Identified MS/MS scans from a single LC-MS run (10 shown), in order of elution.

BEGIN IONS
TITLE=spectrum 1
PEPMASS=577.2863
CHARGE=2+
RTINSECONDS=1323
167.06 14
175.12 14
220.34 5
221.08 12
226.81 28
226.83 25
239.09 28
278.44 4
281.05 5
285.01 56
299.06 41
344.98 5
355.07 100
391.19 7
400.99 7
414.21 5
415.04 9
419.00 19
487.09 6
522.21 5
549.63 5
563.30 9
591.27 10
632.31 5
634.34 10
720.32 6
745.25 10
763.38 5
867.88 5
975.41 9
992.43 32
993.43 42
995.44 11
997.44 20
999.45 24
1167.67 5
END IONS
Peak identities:
- 175.12: y1
- 634.34: b3
- 591.27: y5
- 563.30: b2
- 391.19: y3
- 720.32: y6
- 763.38: b4
Possible peptides: {"(tmtpro)-EEAESER": "good"}
Stretches of unproven order: S5-E6

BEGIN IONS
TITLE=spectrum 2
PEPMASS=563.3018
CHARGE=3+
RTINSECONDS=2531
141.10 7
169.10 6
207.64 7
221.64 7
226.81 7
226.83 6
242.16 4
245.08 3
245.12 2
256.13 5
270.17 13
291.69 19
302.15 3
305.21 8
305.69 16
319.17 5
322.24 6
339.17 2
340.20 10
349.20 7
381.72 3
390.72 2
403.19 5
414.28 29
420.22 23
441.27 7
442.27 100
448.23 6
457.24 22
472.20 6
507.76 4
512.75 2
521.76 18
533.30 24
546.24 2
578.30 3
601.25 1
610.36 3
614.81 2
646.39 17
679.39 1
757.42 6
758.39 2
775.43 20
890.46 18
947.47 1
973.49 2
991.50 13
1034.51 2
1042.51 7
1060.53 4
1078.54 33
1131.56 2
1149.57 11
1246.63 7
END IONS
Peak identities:
- 442.27: b1
- 1078.54: y10
- 414.28: a1
- 533.30: y5
- 420.22: y4
- 457.24: b6^2
- 775.43: y7
- 521.76: b7^2
- 890.46: y8
- 646.39: y6
- 305.69: b3^2
- 270.17: b2^2
- 991.50: y9
- 1149.57: y11
- 340.20: b4-H2O^2
- 305.21: whole tag
- 349.20: b4^2
- 1246.63: y12
- 141.10: int PA-CO
- 221.64: b1^2
- 1042.51: b7
- 472.20: int PASTD
- 169.10: int PA
- 757.42: y7-H2O
- 448.23: b6-H2O^2
- 319.17: y3
- 256.13: int PAS
- 403.19: y4-NH3
- 1060.53: y10-H2O
- 610.36: b3
- 302.15: y3-NH3
- 578.30: b8^2
- 245.08: int DE
- 390.72: b5-H2O^2
- 614.81: y12-H2O^2
- 512.75: b7-H2O^2
- 245.12: y2-NH3
- 973.49: y9-H2O
- 1131.56: y11-H2O
- 679.39: b4-H2O
- 601.25: int PASTDE
Possible peptides: {"(tmtpro)-HPASTDELITGSR": "firm"}
Stretches of unproven order: G11-R13

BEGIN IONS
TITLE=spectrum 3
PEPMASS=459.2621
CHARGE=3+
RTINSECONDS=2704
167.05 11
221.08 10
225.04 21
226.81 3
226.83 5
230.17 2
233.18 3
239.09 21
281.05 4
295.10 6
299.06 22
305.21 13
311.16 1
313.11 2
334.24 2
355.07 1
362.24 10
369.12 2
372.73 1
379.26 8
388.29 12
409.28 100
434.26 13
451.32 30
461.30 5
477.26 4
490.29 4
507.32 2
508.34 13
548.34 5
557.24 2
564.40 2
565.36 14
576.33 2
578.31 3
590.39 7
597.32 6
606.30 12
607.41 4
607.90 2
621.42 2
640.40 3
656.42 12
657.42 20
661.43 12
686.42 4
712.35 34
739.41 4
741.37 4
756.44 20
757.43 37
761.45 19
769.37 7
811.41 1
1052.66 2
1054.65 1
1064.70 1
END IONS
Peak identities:
- 451.32: y1
- 305.21: whole tag
- 508.34: y2
- 606.30: b3
- 362.24: b1
- 769.37: b4
- 607.41: y3
- 741.37: a4
- 477.26: b2
- 578.31: a3
- 334.24: a1
Possible peptides: {"(tmtpro)-GDEYVGK(tmtpro)": "firm"}
Stretches of unproven order: none

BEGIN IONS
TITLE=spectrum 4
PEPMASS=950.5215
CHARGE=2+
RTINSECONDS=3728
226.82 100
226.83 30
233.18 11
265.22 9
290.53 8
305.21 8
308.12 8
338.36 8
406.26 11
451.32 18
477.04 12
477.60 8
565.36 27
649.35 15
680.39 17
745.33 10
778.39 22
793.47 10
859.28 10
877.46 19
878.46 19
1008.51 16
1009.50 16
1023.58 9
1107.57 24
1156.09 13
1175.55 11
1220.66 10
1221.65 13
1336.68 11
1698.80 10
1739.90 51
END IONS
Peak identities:
- 565.36: y2
- 1107.57: b7
- 778.39: b4
- 878.46: b5 M+1
- 877.46: b5
- 451.32: y1
- 680.39: y3
- 1008.51: b6
- 649.35: b3
- 1221.65: b8 M+1
- 406.26: b1
- 793.47: y4
- 1220.66: b8
- 1023.58: y6
- 305.21: whole tag
Possible peptides: {"(tmtpro)-TNEEVMVIDNK(tmtpro)": "firm"}
Stretches of unproven order: N2-E3

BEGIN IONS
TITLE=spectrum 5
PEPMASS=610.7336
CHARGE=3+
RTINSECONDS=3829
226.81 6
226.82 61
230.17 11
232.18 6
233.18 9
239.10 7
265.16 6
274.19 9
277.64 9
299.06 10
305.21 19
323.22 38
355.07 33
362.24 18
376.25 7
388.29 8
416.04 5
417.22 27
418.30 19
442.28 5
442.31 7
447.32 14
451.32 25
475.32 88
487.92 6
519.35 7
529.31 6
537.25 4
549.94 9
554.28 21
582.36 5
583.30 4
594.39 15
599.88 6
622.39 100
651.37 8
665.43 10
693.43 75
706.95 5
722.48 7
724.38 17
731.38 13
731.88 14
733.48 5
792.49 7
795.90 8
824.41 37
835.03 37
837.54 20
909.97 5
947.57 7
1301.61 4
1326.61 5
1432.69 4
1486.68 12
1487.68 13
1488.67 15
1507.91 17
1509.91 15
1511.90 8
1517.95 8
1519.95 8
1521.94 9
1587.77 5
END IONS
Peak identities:
- 451.32: y1
- 305.21: whole tag
- 418.30: b1
- 442.31: y2^2
- 947.57: b6
- 519.35: b2
- 599.88: y5^2
- 733.48: b4
- 706.95: y7^2
Possible peptides: {"(tmtpro)-LTITVDK(tmtpro)K(tmtpro)": "good"}
Stretches of unproven order: V5-D6

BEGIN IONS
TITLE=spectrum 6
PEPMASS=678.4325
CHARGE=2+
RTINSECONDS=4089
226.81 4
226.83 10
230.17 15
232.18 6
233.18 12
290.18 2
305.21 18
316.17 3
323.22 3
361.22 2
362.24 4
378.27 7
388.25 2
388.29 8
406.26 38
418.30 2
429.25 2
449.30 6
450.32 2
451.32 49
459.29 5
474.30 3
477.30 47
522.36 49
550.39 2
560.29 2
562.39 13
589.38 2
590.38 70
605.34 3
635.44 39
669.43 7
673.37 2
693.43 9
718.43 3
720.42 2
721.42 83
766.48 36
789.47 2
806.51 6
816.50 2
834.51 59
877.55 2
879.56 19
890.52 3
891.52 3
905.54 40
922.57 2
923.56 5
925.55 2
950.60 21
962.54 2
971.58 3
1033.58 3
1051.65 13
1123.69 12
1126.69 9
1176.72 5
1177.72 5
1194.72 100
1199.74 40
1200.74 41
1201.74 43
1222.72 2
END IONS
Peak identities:
- 721.42: b4
- 590.38: b3
- 834.51: b5
- 451.32: y1
- 522.36: y2
- 477.30: b2
- 905.54: b6
- 635.44: y3
- 406.26: b1
- 766.48: y4
- 950.60: y6
- 879.56: y5
- 305.21: whole tag
- 562.39: a3
- 693.43: a4
- 669.43: prec-H2O^2
- 378.27: a1
- 806.51: a5
- 449.30: a2
- 459.29: b2-H2O
- 316.17: int ALM
- 429.25: int ALML
- 877.55: a6
- 816.50: b5-H2O
Possible peptides: {"(tmtpro)-TALMLAK(tmtpro)": "firm"}
Stretches of unproven order: none

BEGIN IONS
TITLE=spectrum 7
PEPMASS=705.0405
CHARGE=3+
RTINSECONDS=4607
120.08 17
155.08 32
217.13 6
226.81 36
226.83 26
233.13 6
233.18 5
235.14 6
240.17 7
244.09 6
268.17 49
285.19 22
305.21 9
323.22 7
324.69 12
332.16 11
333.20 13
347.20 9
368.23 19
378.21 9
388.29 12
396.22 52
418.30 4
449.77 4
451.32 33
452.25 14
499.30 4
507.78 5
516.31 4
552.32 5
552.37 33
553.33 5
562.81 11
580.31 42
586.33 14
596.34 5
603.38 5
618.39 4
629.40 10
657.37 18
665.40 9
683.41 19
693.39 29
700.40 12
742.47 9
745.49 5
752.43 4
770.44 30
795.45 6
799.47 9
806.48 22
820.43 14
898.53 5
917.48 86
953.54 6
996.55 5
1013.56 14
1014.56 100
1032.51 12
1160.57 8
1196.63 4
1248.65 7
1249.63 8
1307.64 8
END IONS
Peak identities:
- 917.48: y8
- 580.31: b2
- 693.39: b3
- 806.48: b4
- 657.37: y6
- 120.08: imm. F
- 820.43: y7
- 452.25: b1
- 586.33: y5
- 1032.51: y9
- 332.16: int PYA
- 629.40: b3-CH4SO
- 665.40: a3
- 742.47: b4-CH4SO
- 305.21: whole tag
- 1160.57: y10
- 1307.64: y11
- 953.54: b5
- 552.32: a2
- 499.30: y4
- 516.31: b2-CH4SO
- 1196.63: b7
Possible peptides: {"(tmtpro)-M(ox)QIIFQDPYASLNPR": "firm"}
Stretches of unproven order: L12-R15

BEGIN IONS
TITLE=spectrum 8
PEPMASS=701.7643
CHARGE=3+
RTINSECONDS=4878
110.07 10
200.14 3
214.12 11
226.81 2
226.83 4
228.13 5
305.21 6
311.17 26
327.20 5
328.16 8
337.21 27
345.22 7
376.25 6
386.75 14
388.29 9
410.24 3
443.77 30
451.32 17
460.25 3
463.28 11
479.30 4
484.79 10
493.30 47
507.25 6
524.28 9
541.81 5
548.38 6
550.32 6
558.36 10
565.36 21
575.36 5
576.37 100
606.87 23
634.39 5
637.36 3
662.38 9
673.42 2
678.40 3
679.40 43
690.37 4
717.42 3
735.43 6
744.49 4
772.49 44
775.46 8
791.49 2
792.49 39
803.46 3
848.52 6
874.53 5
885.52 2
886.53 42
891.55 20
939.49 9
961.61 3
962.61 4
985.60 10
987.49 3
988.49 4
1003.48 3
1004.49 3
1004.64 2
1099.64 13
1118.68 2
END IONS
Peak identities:
- 576.37: b3
- 772.49: b5
- 679.40: y3
- 886.53: b6
- 792.49: y4
- 311.17: int PVN
- 565.36: y2
- 891.55: y5
- 451.32: y1
- 1099.64: b8
- 463.28: b2
- 214.12: int VN
- 985.60: b7
- 558.36: b3-H2O
- 662.38: y3-NH3
- 524.28: int PVNVN
- 775.46: y4-NH3
- 328.16: int NVN
- 305.21: whole tag
- 548.38: a3
- 376.25: b1
- 874.53: y5-NH3
- 228.13: int NI
- 327.20: int VNI
- 744.49: a5
- 200.14: int NI-CO
- 410.24: int PVNV
- 637.36: int PVNVNI
- 1004.64: y6
- 673.42: b4
- 1118.68: y7
Possible peptides: {"(tmtpro)-ASLPVNVNIVINNK(tmtpro)": "firm"}
Stretches of unproven order: none
Apparently also in the isolation window: (tmtpro)-MVVTLIHPIAM(ox)DDGLR, charge 3, m/z 701.05; its peaks: y3 345.22, y4 460.25, b3 634.39, b4 735.43, b5 848.52, b6 961.61, y9 1003.48

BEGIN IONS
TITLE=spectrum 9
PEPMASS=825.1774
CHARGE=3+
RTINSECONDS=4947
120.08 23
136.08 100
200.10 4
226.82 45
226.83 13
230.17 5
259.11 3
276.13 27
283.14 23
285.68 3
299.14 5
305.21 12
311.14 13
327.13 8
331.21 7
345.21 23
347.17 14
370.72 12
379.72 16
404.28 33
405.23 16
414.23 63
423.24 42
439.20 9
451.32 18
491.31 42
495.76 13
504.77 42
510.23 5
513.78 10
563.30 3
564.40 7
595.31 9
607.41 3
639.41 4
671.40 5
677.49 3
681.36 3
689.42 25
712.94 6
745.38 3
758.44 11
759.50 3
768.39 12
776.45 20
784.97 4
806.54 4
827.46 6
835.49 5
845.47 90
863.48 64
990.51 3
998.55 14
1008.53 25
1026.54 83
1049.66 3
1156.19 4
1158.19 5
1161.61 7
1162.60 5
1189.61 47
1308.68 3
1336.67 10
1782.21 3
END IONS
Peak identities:
- 120.08: imm. F
- 776.45: b9-NH3^2
- 451.32: y1
- 305.21: whole tag
- 564.40: y2
- 712.94: b7^2
- 806.54: y4
- 639.41: b6^2
- 784.97: b9^2
- 1049.66: y7
- 677.49: y3
Possible peptides: {"(tmtpro)-K(tmtpro)TPTLQFGSVELLK(tmtpro)": "good"}
Stretches of unproven order: K1-Q6, G8-S9

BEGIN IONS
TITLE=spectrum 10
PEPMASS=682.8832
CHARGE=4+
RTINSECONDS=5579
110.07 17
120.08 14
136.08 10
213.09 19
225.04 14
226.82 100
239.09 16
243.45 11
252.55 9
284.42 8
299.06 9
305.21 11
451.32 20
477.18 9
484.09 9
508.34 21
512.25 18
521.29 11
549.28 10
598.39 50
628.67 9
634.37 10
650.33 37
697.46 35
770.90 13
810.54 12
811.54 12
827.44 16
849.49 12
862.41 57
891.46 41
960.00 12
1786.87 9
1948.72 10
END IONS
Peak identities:
- 862.41: b5
- 598.39: y2
- 891.46: b14^2
- 650.33: b3
- 697.46: y3
- 451.32: y1
- 213.09: int PD
- 110.07: imm. H
- 120.08: imm. F
- 810.54: y4
- 960.00: b15^2
- 521.29: a2
- 305.21: whole tag
- 549.28: b2
Possible peptides: {"(tmtpro)-DETPDVAGISHLLEHLVFK(tmtpro)": "good"}
Stretches of unproven order: D1-E2, P4-D5, V6-E14

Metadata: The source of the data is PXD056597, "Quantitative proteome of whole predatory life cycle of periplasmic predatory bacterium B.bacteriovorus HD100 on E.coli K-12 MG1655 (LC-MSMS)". The sample under study is from Bdellovibrio bacteriovorus HD100. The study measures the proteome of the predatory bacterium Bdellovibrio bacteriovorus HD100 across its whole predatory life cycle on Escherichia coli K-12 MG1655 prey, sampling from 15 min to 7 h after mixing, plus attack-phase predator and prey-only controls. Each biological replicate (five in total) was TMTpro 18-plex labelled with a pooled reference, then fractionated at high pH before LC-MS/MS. Recorded for this sample: strain: HD100 and K-12 MG1655; material: cell pellet; genotype: wild type; medium: Ca/HEPES buffer. Digestion of the proteins employed trypsin. The mass spectrometer used for acquisition was Orbitrap Fusion Lumos.